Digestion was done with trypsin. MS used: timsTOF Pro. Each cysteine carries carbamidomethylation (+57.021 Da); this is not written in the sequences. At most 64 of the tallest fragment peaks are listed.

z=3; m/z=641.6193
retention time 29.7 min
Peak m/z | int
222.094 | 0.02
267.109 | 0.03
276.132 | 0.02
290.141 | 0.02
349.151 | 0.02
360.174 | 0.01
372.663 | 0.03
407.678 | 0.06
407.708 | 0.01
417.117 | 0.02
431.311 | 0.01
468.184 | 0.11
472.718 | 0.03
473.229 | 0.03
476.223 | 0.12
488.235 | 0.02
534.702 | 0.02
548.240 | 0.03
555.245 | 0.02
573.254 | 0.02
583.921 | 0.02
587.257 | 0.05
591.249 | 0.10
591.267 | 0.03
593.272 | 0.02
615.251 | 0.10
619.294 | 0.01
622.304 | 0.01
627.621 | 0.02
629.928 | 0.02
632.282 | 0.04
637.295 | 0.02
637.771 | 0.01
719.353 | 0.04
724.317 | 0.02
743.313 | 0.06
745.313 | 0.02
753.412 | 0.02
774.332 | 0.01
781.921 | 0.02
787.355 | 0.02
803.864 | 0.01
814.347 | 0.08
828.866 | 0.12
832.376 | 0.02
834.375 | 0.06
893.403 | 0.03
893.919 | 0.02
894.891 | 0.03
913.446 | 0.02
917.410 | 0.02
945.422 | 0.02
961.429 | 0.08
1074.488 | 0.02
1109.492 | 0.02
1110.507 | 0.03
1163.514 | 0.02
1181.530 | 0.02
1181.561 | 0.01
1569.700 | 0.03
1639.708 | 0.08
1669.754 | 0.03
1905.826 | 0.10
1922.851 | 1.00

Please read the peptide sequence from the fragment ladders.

Taking the precursor at m/z 641.6193 with its charge of 3+, we get a neutral mass of 1921.836 Da.

Here is the y series, read from the C-terminus and starting from water plus a proton (19.018):
y2 290.141: +271.123 = a gap that may be D + R (this step gives no order)
y3 476.223: +186.082 = W
y4 591.249: +115.026 = D
y5 719.353: +128.104 = K
y6 834.375: +115.022 = D
y8 1109.492: +275.117 = a gap that may be F + Q, or K + M(+15.99) (this step gives no order)
y? 1569.700: +460.208 = a stretch that the mass alone does not identify
End of the y ladder to MH+: 353.14 = a stretch that the mass alone does not identify

b series, read from the N-terminus, starting from a proton (1.007):
b2 267.109: +266.102 = a gap that may be E + H (this step gives no order)
b? 468.184: +201.075 = a gap that may be N + S (this step gives no order)
b? 615.251: +147.067 = F
b? 743.313: +128.062 = Q
b? 814.347: +71.034 = A
b? 961.429: +147.082 = F

Across the two ladders, b 267.109 to the complement of y 1569.700: 87.04 = S
Across the two ladders, b 468.184 to the complement of y 1569.700: 114.03 = perhaps N, or G + G
Across the two ladders, b 961.429 to the complement of y 834.375: 128.05 = Q

Sequence with mass gaps: [gap 266.102]S[gap 114.03]FQAFQDKDW[gap 271.123].

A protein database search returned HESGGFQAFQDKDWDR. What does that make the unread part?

The gap of 266.102 is HE, calculated 266.102.
The gap of 114.03 is GG, calculated 114.043.
The gap of 271.123 is DR, calculated 271.128.
The whole peptide comes to 1921.834 Da, against 1921.836 measured.

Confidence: confident, 99%
Matched peaks: b2 (267.109), y2 (290.141), int(SGGF) (349.151), y5²⁺ (360.174), b8²⁺ (407.678), b5 (468.184), y7-H2O²⁺ (472.718), y3 (476.223), y8²⁺ (555.245), a6 (587.257), y4 (591.249), b6 (615.251), y5 (719.353), b13²⁺ (724.317), b7 (743.313), b8 (814.347), y14²⁺ (828.866), y6 (834.375), y15²⁺ (893.403), y7-NH3 (945.422), b9 (961.429), y8 (1109.492), y9-NH3 (1163.514), y13 (1569.700), y14-NH3 (1639.708), parent (1922.851)